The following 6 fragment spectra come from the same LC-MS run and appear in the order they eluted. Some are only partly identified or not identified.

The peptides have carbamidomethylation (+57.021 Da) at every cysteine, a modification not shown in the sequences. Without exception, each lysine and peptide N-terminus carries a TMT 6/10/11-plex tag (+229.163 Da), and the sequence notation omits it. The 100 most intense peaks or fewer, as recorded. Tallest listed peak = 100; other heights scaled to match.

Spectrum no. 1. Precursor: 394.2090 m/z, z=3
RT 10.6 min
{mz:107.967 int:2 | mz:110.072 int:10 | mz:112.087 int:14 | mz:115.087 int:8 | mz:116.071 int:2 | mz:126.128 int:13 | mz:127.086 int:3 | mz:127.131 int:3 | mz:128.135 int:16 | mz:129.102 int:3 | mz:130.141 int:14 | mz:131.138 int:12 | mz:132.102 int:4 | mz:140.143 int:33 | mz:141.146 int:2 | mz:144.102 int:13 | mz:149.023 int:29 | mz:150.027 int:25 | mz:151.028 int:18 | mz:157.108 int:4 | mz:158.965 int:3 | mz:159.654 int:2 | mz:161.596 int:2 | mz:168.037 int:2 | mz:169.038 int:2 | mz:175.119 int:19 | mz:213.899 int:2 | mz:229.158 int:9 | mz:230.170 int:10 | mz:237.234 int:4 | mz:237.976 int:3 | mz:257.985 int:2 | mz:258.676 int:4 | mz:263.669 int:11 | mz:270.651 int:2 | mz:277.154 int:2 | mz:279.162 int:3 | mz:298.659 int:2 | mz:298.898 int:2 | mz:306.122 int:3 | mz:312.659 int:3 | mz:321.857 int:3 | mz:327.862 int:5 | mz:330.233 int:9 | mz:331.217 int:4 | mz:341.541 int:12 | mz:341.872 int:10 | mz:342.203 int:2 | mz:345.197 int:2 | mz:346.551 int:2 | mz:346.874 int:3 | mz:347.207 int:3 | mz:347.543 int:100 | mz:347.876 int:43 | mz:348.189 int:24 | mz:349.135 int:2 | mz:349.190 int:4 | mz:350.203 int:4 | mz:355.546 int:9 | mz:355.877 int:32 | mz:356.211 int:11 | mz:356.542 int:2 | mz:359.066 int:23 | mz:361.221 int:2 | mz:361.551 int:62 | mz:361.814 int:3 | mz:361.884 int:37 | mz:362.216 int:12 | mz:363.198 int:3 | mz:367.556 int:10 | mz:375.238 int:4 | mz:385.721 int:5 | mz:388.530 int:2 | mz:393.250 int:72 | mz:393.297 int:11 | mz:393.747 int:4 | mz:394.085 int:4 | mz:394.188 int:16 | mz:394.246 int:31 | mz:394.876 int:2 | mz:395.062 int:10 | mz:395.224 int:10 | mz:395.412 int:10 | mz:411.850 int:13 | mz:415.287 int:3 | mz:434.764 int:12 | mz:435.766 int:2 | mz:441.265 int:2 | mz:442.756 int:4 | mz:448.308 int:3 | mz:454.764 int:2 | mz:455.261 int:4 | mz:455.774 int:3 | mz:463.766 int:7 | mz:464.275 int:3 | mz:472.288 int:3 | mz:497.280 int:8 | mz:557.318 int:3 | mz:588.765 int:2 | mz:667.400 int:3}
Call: ARS[Phospho]PERR
Estimated confidence: 90%
Molecular formula: C42[13C]4H83N17[15N]O16P
Error: -2.1 ppm
Explained intensity: 25%
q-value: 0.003
Residues the ladder does not order: A1-R2, P4-E5
Annotation: 361.551 [parent-H3PO4^3], 361.884 [parent-H3PO4^3+i], 175.119 [y1], 128.135 [tag reporter], 112.087 [imm R-NH3], 130.141 [tag reporter], 126.128 [tag reporter], 362.216 [parent-H3PO4^3+2i], 131.138 [tag reporter], 263.669 [b3-H3PO4^2], 230.170 [whole tag], 229.158 [b2^2], 157.108 [y1-H2O], 331.217 [y2], 312.659 [b3^2], 127.131 [tag reporter], 557.318 [y4], 279.162 [y4^2], 454.764 [b6-H3PO4^2], 388.530 [parent-NH3^3], 270.651 [y4-NH3^2]

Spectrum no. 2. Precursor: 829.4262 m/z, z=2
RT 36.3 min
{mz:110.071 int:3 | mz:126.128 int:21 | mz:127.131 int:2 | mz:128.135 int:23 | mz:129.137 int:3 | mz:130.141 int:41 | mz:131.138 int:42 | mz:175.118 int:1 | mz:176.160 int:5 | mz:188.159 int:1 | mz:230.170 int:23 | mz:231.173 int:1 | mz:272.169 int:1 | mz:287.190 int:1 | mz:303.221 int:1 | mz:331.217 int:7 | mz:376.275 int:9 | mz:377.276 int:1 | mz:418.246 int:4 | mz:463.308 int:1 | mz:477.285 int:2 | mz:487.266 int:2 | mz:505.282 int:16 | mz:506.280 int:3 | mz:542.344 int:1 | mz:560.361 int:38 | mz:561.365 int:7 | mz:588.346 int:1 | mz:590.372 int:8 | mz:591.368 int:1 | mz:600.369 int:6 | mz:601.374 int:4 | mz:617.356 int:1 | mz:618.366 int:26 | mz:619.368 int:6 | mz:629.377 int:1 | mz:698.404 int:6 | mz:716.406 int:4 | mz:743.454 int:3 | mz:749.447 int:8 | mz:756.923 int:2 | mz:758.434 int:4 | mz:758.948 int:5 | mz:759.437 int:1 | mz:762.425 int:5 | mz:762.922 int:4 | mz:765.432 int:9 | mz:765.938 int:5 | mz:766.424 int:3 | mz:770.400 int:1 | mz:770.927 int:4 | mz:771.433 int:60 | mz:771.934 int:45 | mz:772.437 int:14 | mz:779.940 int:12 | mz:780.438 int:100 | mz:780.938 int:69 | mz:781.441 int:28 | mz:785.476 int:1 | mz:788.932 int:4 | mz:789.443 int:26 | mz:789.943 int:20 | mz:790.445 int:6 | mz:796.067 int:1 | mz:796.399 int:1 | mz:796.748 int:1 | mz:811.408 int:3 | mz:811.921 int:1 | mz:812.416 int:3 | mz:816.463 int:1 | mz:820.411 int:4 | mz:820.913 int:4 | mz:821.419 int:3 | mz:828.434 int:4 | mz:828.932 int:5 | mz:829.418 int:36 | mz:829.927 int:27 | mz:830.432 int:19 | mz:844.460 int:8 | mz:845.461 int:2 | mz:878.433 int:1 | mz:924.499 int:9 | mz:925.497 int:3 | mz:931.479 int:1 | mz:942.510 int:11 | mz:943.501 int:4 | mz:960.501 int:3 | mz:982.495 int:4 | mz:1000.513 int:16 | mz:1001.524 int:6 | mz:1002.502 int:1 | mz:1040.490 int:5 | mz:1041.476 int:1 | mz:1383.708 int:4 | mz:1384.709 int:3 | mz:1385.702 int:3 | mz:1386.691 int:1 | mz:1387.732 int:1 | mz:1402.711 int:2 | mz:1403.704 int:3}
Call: TSSLPESS[Phospho]PSK
Estimated confidence: 98%
Molecular formula: C62[13C]8H119N14[15N]2O27P
Error: +0.1 ppm
Explained intensity: 56%
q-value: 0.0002
Residues the ladder does not order: P5-E6, S7-S8
Annotation: 780.438 [parent-H3PO4^2], 780.938 [parent-H3PO4^2+i], 131.138 [tag reporter], 130.141 [tag reporter], 560.361 [y3], 781.441 [parent-H3PO4^2+2i], 618.366 [b4], 230.170 [whole tag], 128.135 [tag reporter], 126.128 [tag reporter], 1000.513 [b8-H3PO4], 505.282 [b3], 942.510 [y7-H3PO4], 376.275 [y1], 590.372 [a4], 844.460 [b6], 561.365 [y3+i], 331.217 [b1], 1001.524 [b8-H3PO4+i], 619.368 [b4+i], 1040.490 [y7], 418.246 [b2], 716.406 [y5-H3PO4], 506.280 [b3+i], 129.137 [tag reporter], 477.285 [a3], 845.461 [b6+i], 487.266 [b3-H2O], 127.131 [tag reporter], 463.308 [y2], 377.276 [y1+i], 816.463 [a6], 303.221 [a1], 231.173 [whole tag+i], 542.344 [y3-H2O], 629.377 [y4-H3PO4]

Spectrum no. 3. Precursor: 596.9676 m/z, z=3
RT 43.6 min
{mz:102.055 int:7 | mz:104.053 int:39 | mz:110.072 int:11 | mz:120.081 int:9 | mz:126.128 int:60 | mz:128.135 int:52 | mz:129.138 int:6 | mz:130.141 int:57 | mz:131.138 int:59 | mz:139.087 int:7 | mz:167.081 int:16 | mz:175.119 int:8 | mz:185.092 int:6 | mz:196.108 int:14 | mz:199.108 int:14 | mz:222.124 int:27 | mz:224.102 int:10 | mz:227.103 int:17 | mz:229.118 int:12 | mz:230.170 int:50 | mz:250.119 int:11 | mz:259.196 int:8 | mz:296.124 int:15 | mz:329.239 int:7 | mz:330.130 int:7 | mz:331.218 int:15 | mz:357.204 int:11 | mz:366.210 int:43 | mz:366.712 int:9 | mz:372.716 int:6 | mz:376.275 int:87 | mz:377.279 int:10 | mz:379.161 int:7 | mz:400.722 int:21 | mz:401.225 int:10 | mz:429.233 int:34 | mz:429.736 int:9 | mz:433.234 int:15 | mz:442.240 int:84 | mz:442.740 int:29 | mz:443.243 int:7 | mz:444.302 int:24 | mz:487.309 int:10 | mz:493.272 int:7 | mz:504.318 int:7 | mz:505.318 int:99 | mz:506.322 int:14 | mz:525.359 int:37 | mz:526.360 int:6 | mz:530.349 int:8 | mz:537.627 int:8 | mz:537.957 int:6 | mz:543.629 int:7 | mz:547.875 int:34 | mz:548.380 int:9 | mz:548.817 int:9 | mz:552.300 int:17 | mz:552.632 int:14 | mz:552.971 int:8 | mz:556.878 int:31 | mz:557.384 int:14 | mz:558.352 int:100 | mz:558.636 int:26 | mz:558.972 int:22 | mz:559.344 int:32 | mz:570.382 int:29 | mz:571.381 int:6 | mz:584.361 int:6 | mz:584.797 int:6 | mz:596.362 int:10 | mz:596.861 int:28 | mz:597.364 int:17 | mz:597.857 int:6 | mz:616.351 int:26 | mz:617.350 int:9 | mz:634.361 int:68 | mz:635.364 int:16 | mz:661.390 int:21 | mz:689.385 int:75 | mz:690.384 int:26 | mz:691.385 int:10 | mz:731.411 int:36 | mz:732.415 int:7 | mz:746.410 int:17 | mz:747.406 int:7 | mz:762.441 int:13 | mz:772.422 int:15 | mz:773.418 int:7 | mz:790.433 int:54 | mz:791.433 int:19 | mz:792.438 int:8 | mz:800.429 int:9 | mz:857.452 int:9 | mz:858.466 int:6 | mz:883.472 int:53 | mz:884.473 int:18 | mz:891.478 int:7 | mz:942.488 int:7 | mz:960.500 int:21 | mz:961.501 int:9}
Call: TLNMTTS[Phospho]PEEK
Estimated confidence: 99%
Molecular formula: C67[13C]8H128N15[15N]2O28PS
Error: +1.5 ppm
Explained intensity: 55%
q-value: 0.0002
Residues the ladder does not order: N3-M4
Annotation: 505.318 [y2], 376.275 [y1], 689.385 [b4], 634.361 [y3], 126.128 [tag reporter], 131.138 [tag reporter], 130.141 [tag reporter], 790.433 [b5], 128.135 [tag reporter], 230.170 [whole tag], 366.210 [y4^2], 104.053 [imm M], 731.411 [y4], 690.384 [b4+i], 616.351 [y3-H2O], 444.302 [b2], 400.722 [y5-H3PO4^2], 960.500 [b7-H3PO4], 661.390 [a4], 791.433 [b5+i], 227.103 [PE internal], 635.364 [y3+i], 772.422 [b5-H2O], 331.218 [b1], 199.108 [PE-CO internal], 506.322 [y2+i], 762.441 [a5], 357.204 [y4-H2O^2], 377.279 [y1+i], 691.385 [b4+2i], 487.309 [y2-H2O], 401.225 [y5-H3PO4^2+i], 617.350 [y3-H2O+i], 961.501 [b7-H3PO4+i], 366.712 [y4^2+i], 800.429 [y5-H3PO4], 792.438 [b5+2i], 530.349 [a3], 732.415 [y4+i], 102.055 [imm E], 773.418 [b5-H2O+i], 891.478 [b6], 129.138 [tag reporter]

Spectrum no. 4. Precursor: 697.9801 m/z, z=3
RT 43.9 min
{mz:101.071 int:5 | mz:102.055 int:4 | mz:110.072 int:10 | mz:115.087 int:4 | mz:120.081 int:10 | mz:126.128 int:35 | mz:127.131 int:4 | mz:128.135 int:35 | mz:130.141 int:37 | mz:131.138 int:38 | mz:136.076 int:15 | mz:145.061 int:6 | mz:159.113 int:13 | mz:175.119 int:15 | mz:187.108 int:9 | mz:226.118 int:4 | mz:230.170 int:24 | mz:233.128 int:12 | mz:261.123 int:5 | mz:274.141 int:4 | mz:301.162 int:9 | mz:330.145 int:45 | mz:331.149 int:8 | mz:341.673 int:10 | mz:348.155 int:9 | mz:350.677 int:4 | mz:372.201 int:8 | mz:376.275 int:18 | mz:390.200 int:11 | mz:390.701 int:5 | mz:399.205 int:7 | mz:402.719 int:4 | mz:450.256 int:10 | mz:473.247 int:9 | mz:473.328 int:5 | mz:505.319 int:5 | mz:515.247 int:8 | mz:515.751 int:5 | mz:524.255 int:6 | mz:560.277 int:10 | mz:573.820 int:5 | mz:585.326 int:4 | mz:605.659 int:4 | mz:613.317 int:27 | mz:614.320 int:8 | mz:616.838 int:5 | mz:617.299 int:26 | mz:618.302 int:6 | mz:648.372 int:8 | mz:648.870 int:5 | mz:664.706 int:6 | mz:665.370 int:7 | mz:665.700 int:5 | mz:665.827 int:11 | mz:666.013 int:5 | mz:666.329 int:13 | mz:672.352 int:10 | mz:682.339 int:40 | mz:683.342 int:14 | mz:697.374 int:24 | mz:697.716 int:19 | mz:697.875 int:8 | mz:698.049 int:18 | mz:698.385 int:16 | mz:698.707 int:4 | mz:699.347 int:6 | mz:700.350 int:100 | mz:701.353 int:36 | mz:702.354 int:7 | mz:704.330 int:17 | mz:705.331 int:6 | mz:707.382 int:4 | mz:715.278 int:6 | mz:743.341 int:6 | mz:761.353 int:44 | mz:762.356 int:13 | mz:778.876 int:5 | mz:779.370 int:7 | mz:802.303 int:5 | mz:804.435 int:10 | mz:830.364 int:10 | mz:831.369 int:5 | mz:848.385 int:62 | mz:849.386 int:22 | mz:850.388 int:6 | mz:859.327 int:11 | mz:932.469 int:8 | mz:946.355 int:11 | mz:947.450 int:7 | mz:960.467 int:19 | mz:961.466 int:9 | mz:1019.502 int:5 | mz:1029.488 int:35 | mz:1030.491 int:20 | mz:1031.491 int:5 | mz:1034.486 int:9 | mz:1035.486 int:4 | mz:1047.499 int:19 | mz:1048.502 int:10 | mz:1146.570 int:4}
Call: GYYSPYSVSGSGSTAGS[Phospho]R
Estimated confidence: 85%
Close rivals: GYYSPYSVSGSGS[Phospho]TAGSR (prob. 10%)
Same sequence; the site is what is uncertain.
Molecular formula: C84[13C]4H132N22[15N]O34P
Error: +1.7 ppm
Explained intensity: 75%
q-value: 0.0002
Residues the ladder does not order: G1-Y2, P5-Y6, G12-S17
Annotation (first sequence): 700.350 [b4], 848.385 [y10-H3PO4], 330.145 [YSP-H2O internal], 761.353 [y9-H3PO4], 682.339 [b4-H2O], 131.138 [tag reporter], 130.141 [tag reporter], 701.353 [b4+i], 128.135 [tag reporter], 1029.488 [b7-H2O], 126.128 [tag reporter], 613.317 [b3], 617.299 [y7-H3PO4], 230.170 [whole tag], 849.386 [y10-H3PO4+i], 1030.491 [b7-H2O+i], 960.467 [b6], 1047.499 [b7], 704.330 [y8-H3PO4], 136.076 [imm Y], 175.119 [y1], 683.342 [b4-H2O+i], 762.356 [y9-H3PO4+i], 159.113 [SV-CO internal], 233.128 [PY-CO internal], 946.355 [y10], 859.327 [y9], 560.277 [y6-H3PO4], 450.256 [b2], 1048.502 [b7+i], 672.352 [a4], 1034.486 [y12-H3PO4], 961.466 [b6+i], 187.108 [SV internal], 473.247 [y5-H3PO4], 348.155 [YSP internal], 301.162 [y3-H3PO4], 372.201 [y4-H3PO4], 614.320 [b3+i], 932.469 [a6], 331.149 [YSP-H2O internal+i], 702.354 [b4+2i], 947.450 [y11-H3PO4], 705.331 [y8-H3PO4+i], 850.388 [y10-H3PO4+2i], 618.302 [y7-H3PO4+i], 715.278 [y7], 145.061 [SG internal], 261.123 [PY internal], 1031.491 [b7-H2O+2i], 1019.502 [a7], 802.303 [y8], 274.141 [SVS internal], 585.326 [a3], 1035.486 [y12-H3PO4+i], 127.131 [tag reporter], 1146.570 [b8]

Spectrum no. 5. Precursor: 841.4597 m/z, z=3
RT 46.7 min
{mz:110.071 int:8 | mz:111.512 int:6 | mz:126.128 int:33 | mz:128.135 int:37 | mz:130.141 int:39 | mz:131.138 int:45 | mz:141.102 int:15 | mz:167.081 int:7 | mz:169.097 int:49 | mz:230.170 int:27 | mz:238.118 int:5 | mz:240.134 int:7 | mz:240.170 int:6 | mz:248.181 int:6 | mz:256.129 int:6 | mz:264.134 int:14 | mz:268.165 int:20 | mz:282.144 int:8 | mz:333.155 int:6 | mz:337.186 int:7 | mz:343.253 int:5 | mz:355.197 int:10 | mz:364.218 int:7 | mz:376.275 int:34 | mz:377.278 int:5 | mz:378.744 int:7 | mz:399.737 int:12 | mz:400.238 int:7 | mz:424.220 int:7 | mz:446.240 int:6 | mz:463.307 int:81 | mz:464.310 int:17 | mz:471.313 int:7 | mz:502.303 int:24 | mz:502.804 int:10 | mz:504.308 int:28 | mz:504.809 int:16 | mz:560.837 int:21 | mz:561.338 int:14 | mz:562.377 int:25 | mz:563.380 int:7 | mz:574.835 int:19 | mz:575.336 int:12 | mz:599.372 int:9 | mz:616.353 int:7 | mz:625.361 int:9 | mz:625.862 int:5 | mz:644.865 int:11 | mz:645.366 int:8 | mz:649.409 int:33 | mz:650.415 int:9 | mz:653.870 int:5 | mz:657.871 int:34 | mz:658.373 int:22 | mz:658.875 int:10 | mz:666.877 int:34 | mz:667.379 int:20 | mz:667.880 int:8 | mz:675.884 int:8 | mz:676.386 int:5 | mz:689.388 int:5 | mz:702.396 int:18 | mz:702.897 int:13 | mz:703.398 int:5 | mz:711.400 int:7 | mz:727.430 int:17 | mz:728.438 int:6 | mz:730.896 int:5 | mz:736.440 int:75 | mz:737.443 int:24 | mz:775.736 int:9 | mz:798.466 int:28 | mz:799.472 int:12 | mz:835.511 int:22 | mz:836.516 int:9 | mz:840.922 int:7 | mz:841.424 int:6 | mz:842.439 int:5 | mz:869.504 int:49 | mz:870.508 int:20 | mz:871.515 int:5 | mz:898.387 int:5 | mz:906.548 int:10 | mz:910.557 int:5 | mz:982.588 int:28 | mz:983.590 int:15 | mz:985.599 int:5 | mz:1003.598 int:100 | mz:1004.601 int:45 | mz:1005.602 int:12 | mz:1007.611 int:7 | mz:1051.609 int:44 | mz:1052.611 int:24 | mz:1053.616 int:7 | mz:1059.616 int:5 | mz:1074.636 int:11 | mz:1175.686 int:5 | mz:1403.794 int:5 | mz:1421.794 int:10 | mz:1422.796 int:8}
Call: LQQQAALS[Phospho]PTTAPAVSSVSK
Estimated confidence: 99%
Molecular formula: C101[13C]8H187N26[15N]2O37P
Error: +0.6 ppm
Explained intensity: 68%
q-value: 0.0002
Residues the ladder does not order: S8-T10
Annotation: 1003.598 [y8], 463.307 [y2], 736.440 [y5], 869.504 [b6], 169.097 [AP internal], 1004.601 [y8+i], 131.138 [tag reporter], 1051.609 [b8-H3PO4], 130.141 [tag reporter], 128.135 [tag reporter], 376.275 [y1], 126.128 [tag reporter], 649.409 [y4], 798.466 [b5], 982.588 [b7], 230.170 [whole tag], 562.377 [y3], 737.443 [y5+i], 502.303 [y8^2], 1052.611 [b8-H3PO4+i], 835.511 [y6], 268.165 [PAV internal], 870.508 [b6+i], 727.430 [b4], 464.310 [y2+i], 983.590 [b7+i], 141.102 [AP-CO internal], 1005.602 [y8+2i], 799.472 [b5+i], 1074.636 [y9], 502.804 [y8^2+i], 1421.794 [b12-H3PO4], 906.548 [y7], 355.197 [PAVS internal], 599.372 [b3], 836.516 [y6+i], 650.415 [y4+i], 1422.796 [b12-H3PO4+i], 471.313 [b2], 563.380 [y3+i], 240.134 [APA internal], 1053.616 [b8-H3PO4+2i], 728.438 [b4+i], 1175.686 [y10], 871.515 [b6+2i], 377.278 [y1+i], 343.253 [b1]

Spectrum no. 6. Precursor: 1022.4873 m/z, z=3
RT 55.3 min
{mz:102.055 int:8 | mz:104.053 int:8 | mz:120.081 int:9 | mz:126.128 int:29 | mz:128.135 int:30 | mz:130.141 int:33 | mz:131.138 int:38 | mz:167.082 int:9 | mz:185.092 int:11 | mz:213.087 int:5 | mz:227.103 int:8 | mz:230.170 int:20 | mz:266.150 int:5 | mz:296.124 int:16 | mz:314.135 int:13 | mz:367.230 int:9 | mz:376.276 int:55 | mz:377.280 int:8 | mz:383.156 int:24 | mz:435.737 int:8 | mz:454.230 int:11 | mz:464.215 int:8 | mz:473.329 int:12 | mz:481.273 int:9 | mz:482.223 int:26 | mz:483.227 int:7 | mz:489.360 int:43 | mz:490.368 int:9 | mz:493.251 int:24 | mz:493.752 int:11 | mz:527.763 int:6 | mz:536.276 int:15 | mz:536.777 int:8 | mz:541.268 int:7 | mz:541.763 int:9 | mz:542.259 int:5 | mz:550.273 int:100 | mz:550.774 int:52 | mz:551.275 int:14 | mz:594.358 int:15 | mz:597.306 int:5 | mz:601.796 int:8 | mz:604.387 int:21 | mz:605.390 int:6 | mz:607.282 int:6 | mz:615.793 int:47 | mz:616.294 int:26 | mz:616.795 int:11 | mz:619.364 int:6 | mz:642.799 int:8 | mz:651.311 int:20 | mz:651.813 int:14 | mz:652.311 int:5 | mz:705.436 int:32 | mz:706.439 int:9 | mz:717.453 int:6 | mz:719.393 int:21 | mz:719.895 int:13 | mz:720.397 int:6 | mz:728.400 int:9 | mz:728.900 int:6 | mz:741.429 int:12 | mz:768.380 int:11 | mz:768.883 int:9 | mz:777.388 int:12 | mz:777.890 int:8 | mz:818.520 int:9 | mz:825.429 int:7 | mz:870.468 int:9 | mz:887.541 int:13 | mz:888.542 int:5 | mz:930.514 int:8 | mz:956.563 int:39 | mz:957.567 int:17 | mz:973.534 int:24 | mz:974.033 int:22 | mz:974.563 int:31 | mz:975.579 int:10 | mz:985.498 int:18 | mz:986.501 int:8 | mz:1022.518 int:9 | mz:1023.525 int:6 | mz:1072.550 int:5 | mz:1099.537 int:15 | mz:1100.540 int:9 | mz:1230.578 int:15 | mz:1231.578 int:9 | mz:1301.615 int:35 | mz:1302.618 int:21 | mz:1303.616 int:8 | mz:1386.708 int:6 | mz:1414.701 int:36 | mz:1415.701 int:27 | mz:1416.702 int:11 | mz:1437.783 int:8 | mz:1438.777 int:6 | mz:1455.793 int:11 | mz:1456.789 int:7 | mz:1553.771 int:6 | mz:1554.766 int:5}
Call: HNLFEDNMALPSES[Phospho]VSS[Phospho]LTDLK
Estimated confidence: 65%
Close rivals: HNLFEDNMALPS[Phospho]ESVSS[Phospho]LTDLK (prob. 25%)
Same sequence; the site is what is uncertain.
Annotation (first sequence): 550.273 [b7^2], 376.276 [y1], 550.774 [b7^2+i], 615.793 [b8^2], 489.360 [y2], 131.138 [tag reporter], 1414.701 [b10], 1301.615 [b9], 130.141 [tag reporter], 705.436 [y4], 128.135 [tag reporter], 126.128 [tag reporter], 1415.701 [b10+i], 616.294 [b8^2+i], 493.251 [b6^2], 1302.618 [b9+i], 604.387 [y3], 651.311 [b9^2], 230.170 [whole tag], 985.498 [b6], 296.124 [PSE-H2O internal], 594.358 [b3], 1099.537 [b7], 1230.578 [b8], 651.813 [b9^2+i], 551.275 [b7^2+2i], 314.135 [PSE internal], 887.541 [y6-H3PO4], 741.429 [b4], 777.388 [y12-H3PO4^2], 493.752 [b6^2+i], 1416.702 [b10+2i], 185.092 [PS internal], 616.795 [b8^2+2i], 870.468 [b5], 367.230 [b1], 481.273 [b2], 541.763 [b7-NH3^2], 706.439 [y4+i], 120.081 [imm F], 490.368 [y2+i], 167.082 [PS-H2O internal], 1231.578 [b8+i], 818.520 [y5], 1100.540 [b7+i], 986.501 [b6+i], 642.799 [b9-NH3^2], 777.890 [y12-H3PO4^2+i], 1303.616 [b9+2i], 104.053 [imm M], 102.055 [imm E], 377.280 [y1+i], 435.737 [b5^2], 541.268 [b7-H2O^2], 607.282 [b8-NH3^2], 1553.771 [y12-H3PO4], 605.390 [y3+i], 1386.708 [a10], 888.542 [y6-H3PO4+i], 1554.766 [y12-H3PO4+i], 1072.550 [y7], 652.311 [b9^2+2i], 542.259 [b7-NH3^2+i]

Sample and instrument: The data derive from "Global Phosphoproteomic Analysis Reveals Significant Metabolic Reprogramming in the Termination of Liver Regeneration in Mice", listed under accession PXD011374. Organism(s): Mus musculus. The study maps protein phosphorylation in mouse liver at day 5 after partial hepatectomy, the termination phase of liver regeneration. It compares this with control liver. Samples were TMT-labelled and pooled, fractionated by high-pH reverse-phase chromatography, and phosphopeptides were enriched before LC-MS/MS. The sample: material: liver; extract: phosphopeptides (IMAC enrichment). Enzymatic digestion was performed using trypsin. Fragment spectra were generated by HCD and measured on Q Exactive Plus.